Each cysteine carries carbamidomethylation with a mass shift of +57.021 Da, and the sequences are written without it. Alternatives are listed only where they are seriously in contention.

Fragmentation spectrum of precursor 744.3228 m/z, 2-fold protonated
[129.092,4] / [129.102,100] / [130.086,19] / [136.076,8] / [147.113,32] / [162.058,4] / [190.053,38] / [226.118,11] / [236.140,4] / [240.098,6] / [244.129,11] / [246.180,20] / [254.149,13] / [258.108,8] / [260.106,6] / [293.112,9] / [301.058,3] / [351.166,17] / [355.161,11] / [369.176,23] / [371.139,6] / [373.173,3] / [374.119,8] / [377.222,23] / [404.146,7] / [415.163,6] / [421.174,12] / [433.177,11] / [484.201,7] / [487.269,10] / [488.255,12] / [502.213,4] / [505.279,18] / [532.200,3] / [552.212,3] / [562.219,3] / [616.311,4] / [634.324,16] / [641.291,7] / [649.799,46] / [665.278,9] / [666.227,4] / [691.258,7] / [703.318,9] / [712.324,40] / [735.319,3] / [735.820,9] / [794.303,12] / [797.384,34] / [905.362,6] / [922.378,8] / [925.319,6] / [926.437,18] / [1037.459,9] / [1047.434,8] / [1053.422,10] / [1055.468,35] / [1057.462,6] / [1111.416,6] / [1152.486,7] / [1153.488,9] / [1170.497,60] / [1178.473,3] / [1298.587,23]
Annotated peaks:
  147.113 y1 +K
  246.180 y2 +V
  377.222 y3 +M
  505.279 y4 +Q
  634.324 y5 +E
  797.384 y6 +Y
  926.437 y7 +E
  1055.468 y8 +E
  1170.497 y9 +D
  1298.587 y10 +K
  649.799 y10²⁺
  190.053 b1 +[Acetyl]-M[Oxidation]
  433.177 b3 +KD
  562.219 b4 +E
  691.258 b5 +E
  1111.416 b8 +YEQ
  129.102 y1-H2O
  130.086 y1-NH3
  487.269 y4-H2O
  488.255 y4-NH3
  616.311 y5-H2O
  1037.459 y8-H2O
  1152.486 y9-H2O
  641.291 y10-NH3²⁺
  254.149 b2-CH4SO
  369.176 b3-CH4SO
  415.163 b3-H2O
  1178.473 b9-CH4SO
  162.058 a1
  712.324 prec-CH4SO²⁺
  735.319 prec-H2O²⁺
  240.098 internal EQ-H2O
  244.129 internal KD
  258.108 internal EQ
  260.106 internal QM
  293.112 internal EY
  355.161 internal KDE-H2O
  373.173 internal KDE
  374.119 internal DEE
  421.174 internal YEQ
  502.213 internal KDEE
  552.212 internal YEQM
  136.076 imm Y
  1153.488 y9-H2O M+1
Proposed sequence: [Acetyl]-M[Oxidation]KDEEYEQMVK (99%)
Modified residues: acetylation on the N-terminus and oxidation on M1
Calculated mass: 1486.6320 Da
Precursor error: -0.6 ppm
Bond coverage: 10 of 10
From protein: NF-kappa-B inhibitor alpha (NFKBIA, P25963)
Species: Homo sapiens
Measured neutral mass: 1486.631 Da
Order not shown by the fragments: none

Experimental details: Sample: Homo sapiens. Which fragmentation method? HCD.